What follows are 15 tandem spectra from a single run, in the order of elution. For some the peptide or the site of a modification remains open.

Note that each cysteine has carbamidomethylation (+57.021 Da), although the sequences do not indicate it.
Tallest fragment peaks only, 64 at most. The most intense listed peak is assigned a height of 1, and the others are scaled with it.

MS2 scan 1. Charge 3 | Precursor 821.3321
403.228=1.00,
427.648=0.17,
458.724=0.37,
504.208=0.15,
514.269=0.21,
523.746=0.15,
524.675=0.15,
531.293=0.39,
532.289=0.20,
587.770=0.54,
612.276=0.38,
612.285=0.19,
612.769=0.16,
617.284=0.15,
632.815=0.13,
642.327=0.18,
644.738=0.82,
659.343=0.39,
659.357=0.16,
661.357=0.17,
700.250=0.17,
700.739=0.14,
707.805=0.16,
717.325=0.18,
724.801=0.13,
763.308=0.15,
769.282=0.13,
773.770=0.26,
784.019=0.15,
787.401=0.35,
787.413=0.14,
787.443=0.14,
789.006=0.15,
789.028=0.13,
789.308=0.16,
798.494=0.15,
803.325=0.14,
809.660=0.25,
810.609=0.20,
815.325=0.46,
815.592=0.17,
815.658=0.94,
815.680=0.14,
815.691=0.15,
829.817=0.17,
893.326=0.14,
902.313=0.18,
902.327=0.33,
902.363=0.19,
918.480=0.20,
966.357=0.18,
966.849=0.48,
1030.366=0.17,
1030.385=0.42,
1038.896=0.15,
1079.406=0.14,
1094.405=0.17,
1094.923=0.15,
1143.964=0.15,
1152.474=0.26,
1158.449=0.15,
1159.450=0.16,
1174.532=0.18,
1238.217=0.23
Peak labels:
y3: 403.228
y7^2: 458.724
y4-NH3: 514.269
y4: 531.293
y9^2: 587.770
y5-NH3: 642.327
b12^2: 644.738
y5: 659.343
b13-H2O^2: 700.250
b13-NH3^2: 700.739
y11-H2O^2: 707.805
b14^2: 773.770
y6: 787.401
b15-H3PO4^2: 789.308
p-H2O^3: 815.325
p-NH3^3: 815.658
b16-H2O^2: 893.326
b16^2: 902.327
b17^2: 966.357
b10: 1030.366
b18^2: 1030.385
b19^2: 1094.405
y19-NH3^2: 1143.964
y19^2: 1152.474
b20^2: 1158.449
y9: 1174.532
Candidate sequences:
* SASN(deam)GSKT(ph)DTEEEEEQQQQQK (60%)

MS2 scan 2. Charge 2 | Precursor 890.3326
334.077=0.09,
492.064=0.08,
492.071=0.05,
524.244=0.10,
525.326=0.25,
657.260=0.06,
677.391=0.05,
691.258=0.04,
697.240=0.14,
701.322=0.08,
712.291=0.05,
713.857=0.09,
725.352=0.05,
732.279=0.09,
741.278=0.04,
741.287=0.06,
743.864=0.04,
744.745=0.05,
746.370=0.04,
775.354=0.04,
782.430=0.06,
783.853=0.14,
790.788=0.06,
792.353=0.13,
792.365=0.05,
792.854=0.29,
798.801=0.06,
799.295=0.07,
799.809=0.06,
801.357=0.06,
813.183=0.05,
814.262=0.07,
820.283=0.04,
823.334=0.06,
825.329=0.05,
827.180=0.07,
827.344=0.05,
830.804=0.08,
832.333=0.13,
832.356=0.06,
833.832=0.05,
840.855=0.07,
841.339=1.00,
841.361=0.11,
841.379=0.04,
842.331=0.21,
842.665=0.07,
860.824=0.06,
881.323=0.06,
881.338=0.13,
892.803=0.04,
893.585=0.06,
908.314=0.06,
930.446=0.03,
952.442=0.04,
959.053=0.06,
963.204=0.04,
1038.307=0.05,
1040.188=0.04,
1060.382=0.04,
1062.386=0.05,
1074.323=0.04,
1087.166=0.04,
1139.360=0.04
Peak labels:
b5: 524.244
y4: 525.326
b6: 691.258
y10^2: 697.240
y12-H3PO4^2: 741.278
y6-H3PO4: 775.354
b7: 820.283
p-H3PO4^2: 841.339
p-H2O^2: 881.323
b9: 1074.323
Candidate sequences:
* LSGEHS(ph)ESS(ph)T(ph)PRPR (50%)
* LSGEHS(ph)ES(ph)ST(ph)PRPR (30%)
* LSGEHSES(ph)S(ph)T(ph)PRPR (10%)
The site of the modification is ambiguous.

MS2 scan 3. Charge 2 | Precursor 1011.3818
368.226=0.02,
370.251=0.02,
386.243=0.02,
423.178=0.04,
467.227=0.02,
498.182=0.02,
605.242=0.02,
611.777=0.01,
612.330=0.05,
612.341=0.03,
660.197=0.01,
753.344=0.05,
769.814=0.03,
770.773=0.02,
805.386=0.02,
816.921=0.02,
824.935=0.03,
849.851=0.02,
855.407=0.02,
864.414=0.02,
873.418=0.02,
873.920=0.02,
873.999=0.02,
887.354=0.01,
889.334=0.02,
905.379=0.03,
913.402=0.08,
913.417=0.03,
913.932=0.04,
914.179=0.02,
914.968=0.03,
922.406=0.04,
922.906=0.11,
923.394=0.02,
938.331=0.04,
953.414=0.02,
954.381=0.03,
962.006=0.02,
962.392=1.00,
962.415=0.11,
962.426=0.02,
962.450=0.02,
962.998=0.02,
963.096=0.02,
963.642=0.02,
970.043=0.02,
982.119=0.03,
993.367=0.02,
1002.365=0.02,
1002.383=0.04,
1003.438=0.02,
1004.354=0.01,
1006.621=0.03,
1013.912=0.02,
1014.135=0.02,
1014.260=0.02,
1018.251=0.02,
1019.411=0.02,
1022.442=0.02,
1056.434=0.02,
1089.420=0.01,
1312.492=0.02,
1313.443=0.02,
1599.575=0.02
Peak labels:
y4: 386.243
b3: 423.178
y6: 612.330
b6: 753.344
b16-H3PO4^2: 889.334
y9-H3PO4: 905.379
b16^2: 938.331
p-H3PO4^2: 962.392
p-H2O^2: 1002.383
b8: 1019.411
y14: 1599.575
Candidate sequences:
* RVS(ph)SSRS(ph)VS(ph)GS(ph)PEPAAK (25%)
* RVS(ph)SS(ph)RSVS(ph)GS(ph)PEPAAK (10%)
* RVS(ph)S(ph)SRSVS(ph)GS(ph)PEPAAK (10%)
The site of the modification is ambiguous.

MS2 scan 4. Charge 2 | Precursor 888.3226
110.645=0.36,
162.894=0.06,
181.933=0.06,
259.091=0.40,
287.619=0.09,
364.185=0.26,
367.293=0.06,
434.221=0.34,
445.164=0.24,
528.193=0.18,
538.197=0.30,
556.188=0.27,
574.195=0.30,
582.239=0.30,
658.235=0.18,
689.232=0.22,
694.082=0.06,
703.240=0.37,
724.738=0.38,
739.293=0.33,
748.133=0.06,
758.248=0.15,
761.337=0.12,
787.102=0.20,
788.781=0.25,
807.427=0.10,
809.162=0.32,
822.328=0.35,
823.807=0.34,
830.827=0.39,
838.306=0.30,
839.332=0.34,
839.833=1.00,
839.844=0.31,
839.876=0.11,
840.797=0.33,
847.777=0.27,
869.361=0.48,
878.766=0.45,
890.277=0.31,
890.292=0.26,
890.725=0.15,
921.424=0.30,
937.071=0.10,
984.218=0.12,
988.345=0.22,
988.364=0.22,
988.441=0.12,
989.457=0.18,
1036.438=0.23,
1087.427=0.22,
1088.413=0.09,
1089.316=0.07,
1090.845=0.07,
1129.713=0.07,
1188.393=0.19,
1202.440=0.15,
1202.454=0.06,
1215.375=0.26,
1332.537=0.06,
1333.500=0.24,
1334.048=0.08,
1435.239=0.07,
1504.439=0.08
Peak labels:
b4: 445.164
b5-H2O: 556.188
b5: 574.195
b6: 689.232
y13-H3PO4^2: 739.293
y14^2: 823.807
p-H3PO4^2: 839.332
y8: 988.345
y9-H3PO4: 989.457
y9: 1087.427
y10: 1202.440
b12: 1333.500
Candidate sequences:
* EADEEDVSEEEAES(ph)K (65%)
* EADEEDVS(ph)EEEAESK (35%)
The site of the modification is ambiguous.

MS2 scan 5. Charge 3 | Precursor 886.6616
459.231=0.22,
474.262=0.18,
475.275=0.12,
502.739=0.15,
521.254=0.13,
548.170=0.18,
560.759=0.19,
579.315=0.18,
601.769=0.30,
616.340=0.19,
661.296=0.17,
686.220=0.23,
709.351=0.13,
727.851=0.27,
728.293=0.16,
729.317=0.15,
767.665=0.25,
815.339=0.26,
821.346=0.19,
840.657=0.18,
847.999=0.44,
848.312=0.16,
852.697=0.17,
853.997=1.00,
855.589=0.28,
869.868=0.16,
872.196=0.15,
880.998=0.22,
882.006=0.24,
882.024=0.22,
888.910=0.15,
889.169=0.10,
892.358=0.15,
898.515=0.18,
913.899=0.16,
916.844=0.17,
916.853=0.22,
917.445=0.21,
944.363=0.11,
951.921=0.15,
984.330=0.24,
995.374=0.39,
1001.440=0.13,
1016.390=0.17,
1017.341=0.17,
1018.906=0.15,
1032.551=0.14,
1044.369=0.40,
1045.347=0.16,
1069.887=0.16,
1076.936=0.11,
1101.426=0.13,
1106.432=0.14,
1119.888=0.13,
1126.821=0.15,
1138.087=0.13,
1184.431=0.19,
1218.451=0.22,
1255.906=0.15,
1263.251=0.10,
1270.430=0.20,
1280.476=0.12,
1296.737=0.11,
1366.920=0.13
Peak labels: none made
Candidate sequences: unassigned

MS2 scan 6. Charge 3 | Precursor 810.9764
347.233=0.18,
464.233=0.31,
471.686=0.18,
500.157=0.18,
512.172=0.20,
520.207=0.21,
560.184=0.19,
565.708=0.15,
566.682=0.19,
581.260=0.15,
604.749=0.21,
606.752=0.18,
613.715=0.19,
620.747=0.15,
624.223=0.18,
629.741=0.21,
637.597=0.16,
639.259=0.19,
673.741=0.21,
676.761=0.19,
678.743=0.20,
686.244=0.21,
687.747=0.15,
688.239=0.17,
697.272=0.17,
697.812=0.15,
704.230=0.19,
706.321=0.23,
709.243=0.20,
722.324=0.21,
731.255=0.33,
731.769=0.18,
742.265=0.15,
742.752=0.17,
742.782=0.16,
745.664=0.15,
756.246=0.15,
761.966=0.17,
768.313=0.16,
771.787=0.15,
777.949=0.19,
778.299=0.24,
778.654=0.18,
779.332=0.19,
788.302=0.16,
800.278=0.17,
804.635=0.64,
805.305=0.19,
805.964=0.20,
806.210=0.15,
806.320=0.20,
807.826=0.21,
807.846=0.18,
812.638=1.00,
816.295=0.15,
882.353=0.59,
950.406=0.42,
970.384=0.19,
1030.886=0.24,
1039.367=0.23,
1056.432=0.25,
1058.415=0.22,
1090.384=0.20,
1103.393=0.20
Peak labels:
y4: 464.233
b8-H2O^2: 500.157
y9-NH3^2: 520.207
b9^2: 566.682
b11-H2O^2: 678.743
b11^2: 687.747
y6: 722.324
b12^2: 731.255
p-H2O^3: 804.635
y7: 882.353
y9: 1056.432
b18-NH3^2: 1090.384
Candidate sequences:
* KDECS(ph)SETDLESSCEETESK picked at isotope +1 (10%)
* KDECSS(ph)ETDLESSCEETESK picked at isotope +1 (10%)
* KDECSSET(ph)DLESSCEETESK picked at isotope +1 (5%)
The site of the modification is ambiguous.

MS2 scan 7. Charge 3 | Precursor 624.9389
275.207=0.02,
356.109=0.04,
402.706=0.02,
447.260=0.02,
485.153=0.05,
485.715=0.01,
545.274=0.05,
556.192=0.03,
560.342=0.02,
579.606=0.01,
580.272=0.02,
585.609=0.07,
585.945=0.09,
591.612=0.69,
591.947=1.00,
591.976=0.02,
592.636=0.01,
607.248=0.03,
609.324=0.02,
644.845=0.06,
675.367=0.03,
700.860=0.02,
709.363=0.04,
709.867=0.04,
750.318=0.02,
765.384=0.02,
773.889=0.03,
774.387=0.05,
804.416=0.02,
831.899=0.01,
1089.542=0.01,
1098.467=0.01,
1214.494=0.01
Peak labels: none made
Candidate sequences: no reliable match

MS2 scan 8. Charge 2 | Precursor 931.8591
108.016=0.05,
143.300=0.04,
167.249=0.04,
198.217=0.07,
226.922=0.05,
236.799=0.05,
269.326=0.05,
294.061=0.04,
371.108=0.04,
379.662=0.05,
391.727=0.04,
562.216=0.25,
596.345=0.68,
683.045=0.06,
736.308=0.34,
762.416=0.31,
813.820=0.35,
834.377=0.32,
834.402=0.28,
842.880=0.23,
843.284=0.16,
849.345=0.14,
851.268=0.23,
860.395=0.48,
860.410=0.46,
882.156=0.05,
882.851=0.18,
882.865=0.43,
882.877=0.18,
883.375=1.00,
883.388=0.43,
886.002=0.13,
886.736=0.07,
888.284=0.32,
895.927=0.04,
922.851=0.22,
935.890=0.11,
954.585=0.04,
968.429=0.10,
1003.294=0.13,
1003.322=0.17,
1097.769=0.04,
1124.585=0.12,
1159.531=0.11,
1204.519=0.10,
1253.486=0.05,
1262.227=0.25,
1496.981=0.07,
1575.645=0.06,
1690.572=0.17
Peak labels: none made
Candidate sequences: no reliable match

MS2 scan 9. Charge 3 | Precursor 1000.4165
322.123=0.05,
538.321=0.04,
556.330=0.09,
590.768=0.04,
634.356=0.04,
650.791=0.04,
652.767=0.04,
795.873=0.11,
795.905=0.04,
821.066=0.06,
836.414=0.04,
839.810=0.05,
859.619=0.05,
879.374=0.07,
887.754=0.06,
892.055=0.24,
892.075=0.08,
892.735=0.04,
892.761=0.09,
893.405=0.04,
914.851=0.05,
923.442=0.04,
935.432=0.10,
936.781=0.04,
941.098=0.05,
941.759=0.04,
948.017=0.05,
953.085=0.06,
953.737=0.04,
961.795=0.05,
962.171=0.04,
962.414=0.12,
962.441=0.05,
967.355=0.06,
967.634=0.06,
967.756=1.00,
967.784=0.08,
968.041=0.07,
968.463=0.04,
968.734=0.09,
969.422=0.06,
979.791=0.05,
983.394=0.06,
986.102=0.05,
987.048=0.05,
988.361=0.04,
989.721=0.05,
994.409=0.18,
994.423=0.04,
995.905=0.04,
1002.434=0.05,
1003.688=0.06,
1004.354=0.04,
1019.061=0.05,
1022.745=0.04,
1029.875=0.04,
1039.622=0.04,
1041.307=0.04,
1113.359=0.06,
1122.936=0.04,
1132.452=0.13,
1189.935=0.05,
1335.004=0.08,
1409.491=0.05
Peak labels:
y4-H2O: 538.321
y4: 556.330
y9^2: 590.768
y13^2: 795.873
y6: 836.414
y14^2: 879.374
y7: 923.442
p-H3PO4^3: 967.756
p-H2O^3: 994.409
b18-H2O^2: 1029.875
b20-H2O^2: 1122.936
b23^2: 1335.004
b12: 1409.491
Candidate sequences:
* S(ph)GT(ph)PPRQGSITS(ph)PQANEQSVT(ph)PQRR (15%)
* SGT(ph)PPRQGS(ph)ITS(ph)PQANEQSVT(ph)PQRR (10%)
* S(ph)GTPPRQGS(ph)ITS(ph)PQANEQSVT(ph)PQRR (10%)
* SGT(ph)PPRQGSIT(ph)S(ph)PQANEQSVT(ph)PQRR (5%)
The site of the modification is ambiguous.

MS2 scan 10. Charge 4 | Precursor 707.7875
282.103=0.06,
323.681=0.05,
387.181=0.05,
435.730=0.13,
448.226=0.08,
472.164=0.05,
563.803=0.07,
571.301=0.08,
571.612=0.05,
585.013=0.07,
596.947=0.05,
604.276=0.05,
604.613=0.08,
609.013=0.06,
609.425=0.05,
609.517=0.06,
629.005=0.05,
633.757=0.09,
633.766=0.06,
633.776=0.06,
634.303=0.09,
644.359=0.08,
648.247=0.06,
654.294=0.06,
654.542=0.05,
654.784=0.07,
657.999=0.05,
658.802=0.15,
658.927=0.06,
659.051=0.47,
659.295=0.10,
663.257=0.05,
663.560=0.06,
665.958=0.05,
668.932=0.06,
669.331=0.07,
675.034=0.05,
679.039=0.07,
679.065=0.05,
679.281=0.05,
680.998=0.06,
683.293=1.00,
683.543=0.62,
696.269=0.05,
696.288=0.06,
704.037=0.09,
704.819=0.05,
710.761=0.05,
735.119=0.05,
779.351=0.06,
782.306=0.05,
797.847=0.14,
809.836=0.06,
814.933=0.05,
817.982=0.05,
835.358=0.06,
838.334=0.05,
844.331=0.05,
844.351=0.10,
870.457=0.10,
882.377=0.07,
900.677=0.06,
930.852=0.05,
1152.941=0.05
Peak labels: none made
Candidate sequences: no peptide assigned

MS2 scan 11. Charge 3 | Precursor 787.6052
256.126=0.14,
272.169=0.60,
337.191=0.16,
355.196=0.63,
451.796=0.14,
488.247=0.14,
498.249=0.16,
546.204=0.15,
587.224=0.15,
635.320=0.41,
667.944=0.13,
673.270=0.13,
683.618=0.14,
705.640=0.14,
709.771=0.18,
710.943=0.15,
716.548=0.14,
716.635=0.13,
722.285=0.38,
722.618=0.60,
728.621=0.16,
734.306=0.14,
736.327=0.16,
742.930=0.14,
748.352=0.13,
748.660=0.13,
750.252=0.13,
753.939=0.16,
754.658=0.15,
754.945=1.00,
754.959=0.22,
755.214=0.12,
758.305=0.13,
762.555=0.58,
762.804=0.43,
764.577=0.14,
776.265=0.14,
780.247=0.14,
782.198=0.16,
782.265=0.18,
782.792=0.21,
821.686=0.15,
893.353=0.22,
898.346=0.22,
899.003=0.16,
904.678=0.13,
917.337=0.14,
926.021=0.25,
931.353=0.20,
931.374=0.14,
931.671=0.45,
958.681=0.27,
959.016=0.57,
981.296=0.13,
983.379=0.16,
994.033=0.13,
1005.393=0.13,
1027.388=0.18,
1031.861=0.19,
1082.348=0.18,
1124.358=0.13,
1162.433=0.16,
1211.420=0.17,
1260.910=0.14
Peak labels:
y2: 272.169
y4: 488.247
b9^2: 546.204
y5: 635.320
p-H3PO4^3: 754.945
b13^2: 780.247
y7: 917.337
y17-H3PO4^2: 1031.861
y18^2: 1124.358
b10: 1162.433
Candidate sequences:
* LSSS(ph)DRYSDAS(ph)DDS(ph)FSEPR (25%)
* LSSSDRYS(ph)DAS(ph)DDS(ph)FSEPR (20%)
* LSS(ph)SDRYSDAS(ph)DDS(ph)FSEPR (20%)
* LSSSDRY(ph)SDAS(ph)DDS(ph)FSEPR (10%)
The site of the modification is ambiguous.

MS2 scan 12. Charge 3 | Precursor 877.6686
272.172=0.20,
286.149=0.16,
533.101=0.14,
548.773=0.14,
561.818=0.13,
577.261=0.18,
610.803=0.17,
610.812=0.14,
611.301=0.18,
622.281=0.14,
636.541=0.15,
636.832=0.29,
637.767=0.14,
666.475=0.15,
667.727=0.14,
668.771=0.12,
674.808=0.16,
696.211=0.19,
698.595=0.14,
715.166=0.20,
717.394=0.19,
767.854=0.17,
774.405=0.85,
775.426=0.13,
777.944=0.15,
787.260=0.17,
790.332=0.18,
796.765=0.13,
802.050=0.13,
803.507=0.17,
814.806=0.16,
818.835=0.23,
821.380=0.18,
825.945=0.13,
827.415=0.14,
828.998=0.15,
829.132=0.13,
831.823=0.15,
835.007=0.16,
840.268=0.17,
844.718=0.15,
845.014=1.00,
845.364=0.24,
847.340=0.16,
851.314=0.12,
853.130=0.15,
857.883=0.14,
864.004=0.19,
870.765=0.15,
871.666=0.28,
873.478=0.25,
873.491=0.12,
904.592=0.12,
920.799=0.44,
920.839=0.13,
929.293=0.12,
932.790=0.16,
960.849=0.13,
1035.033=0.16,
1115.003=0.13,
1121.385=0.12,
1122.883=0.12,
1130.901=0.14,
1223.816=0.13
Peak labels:
y2: 272.172
b5-H3PO4: 622.281
b10^2: 696.211
y7: 717.394
y8: 774.405
b12-H3PO4^2: 787.260
p-H3PO4^3: 845.014
b13-H2O^2: 870.765
p-H2O^3: 871.666
y9: 873.478
b14-NH3^2: 920.799
b14^2: 929.293
b19-NH3^2: 1121.385
Candidate sequences:
* KRT(ph)SS(ph)TCS(ph)NES(ph)LSVGGTSVTPR (15%)
* KRT(ph)S(ph)STCS(ph)NES(ph)LSVGGTSVTPR (15%)
* KRTS(ph)ST(ph)CS(ph)NES(ph)LSVGGTSVTPR (15%)
* KRTSS(ph)T(ph)CS(ph)NES(ph)LSVGGTSVTPR (10%)
The site of the modification is ambiguous.

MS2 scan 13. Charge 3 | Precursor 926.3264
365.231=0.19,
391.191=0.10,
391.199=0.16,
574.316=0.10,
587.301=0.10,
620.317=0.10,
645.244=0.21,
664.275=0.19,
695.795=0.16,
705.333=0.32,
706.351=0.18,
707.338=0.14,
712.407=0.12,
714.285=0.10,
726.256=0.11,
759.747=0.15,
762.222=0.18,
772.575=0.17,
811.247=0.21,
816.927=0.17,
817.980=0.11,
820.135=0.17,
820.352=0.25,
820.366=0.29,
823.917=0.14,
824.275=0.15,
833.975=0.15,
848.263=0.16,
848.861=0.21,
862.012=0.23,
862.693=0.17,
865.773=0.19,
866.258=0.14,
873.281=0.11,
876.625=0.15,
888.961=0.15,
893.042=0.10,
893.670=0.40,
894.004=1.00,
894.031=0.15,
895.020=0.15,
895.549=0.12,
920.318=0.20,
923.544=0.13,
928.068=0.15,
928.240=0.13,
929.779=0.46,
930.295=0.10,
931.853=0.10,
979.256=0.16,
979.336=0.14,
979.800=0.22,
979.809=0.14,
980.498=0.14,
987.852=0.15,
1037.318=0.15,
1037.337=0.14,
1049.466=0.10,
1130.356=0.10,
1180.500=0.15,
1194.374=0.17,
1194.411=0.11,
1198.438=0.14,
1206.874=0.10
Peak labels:
b3: 365.231
y3: 391.191
y5: 705.333
y6: 820.352
p-H3PO4^3: 893.670
p-H3PO4^3 iso1: 894.004
p-H2O^3: 920.318
b14^2: 929.779
b16-H3PO4^2: 987.852
y18^2: 1206.874
Candidate sequences:
* KVHPYEDS(ph)DS(ph)S(ph)EDEVDWQDTR (30%)

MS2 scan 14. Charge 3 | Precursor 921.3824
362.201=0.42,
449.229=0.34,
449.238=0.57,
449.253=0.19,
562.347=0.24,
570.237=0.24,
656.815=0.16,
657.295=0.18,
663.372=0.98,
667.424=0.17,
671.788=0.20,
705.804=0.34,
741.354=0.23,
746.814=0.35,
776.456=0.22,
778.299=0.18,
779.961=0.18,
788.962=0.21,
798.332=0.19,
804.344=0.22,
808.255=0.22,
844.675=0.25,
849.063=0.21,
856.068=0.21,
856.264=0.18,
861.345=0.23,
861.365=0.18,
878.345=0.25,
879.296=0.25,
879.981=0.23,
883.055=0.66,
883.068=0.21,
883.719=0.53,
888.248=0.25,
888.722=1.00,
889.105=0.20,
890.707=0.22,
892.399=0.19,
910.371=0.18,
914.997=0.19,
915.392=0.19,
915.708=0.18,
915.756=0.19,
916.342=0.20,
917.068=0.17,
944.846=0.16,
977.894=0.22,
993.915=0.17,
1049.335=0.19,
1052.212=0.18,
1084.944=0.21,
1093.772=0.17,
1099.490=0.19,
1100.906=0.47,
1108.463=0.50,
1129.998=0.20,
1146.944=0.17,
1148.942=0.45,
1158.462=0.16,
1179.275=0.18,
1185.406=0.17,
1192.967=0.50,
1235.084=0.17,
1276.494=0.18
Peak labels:
y4: 449.238
y6: 663.372
y7: 776.456
p-H3PO4^3: 888.722
p-NH3^3: 915.708
b18^2: 1100.906
b19-H3PO4^2: 1108.463
b19-NH3^2: 1148.942
Candidate sequences:
* VLS(ph)RNS(ph)ADDEELT(ph)NDSLTLSQSK (15%)
* VLSRNS(ph)ADDEELT(ph)NDS(ph)LTLSQSK (10%)
* VLS(ph)RNSADDEELT(ph)NDS(ph)LTLSQSK (10%)
* VLS(ph)RNS(ph)ADDEELTNDS(ph)LTLSQSK (5%)
The site of the modification is ambiguous.

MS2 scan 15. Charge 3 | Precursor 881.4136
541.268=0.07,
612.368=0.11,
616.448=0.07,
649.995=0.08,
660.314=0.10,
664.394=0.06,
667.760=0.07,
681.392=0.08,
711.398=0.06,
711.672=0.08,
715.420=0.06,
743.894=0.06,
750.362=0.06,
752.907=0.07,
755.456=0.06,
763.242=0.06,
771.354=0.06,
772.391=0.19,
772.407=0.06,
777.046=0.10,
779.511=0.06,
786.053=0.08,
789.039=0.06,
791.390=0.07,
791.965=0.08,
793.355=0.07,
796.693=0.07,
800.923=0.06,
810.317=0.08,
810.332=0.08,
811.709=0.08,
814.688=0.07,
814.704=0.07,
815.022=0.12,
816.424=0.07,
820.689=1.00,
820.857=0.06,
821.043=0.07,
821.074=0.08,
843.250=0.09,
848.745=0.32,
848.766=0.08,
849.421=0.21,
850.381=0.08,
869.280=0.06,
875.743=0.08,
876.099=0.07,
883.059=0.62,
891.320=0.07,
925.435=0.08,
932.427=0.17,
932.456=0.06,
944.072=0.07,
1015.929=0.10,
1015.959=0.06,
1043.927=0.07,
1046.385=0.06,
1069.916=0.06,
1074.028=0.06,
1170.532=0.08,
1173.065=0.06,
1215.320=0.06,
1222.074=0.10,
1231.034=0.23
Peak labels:
b6: 612.368
b7-H3PO4: 681.392
y7: 772.391
p-H3PO4^3: 848.745
p-NH3^3: 875.743
y16^2: 932.427
y17^2: 1015.929
b21^2: 1170.532
y21-H3PO4^2: 1173.065
y21^2: 1222.074
Candidate sequences:
* AQSLVIS(ph)PPAPS(ph)PRKT(ph)PVASDQR (60%)

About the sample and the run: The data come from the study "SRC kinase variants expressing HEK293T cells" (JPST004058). Taxon: Homo sapiens. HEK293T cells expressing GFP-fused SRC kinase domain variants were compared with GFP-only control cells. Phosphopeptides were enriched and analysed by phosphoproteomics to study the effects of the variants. Sample details: strain: HEK293T; material: cell lysate; extract: TiO2 phosphopeptide enrichment; genotype: GFP only (control). The protein sample was treated with trypsin for digestion.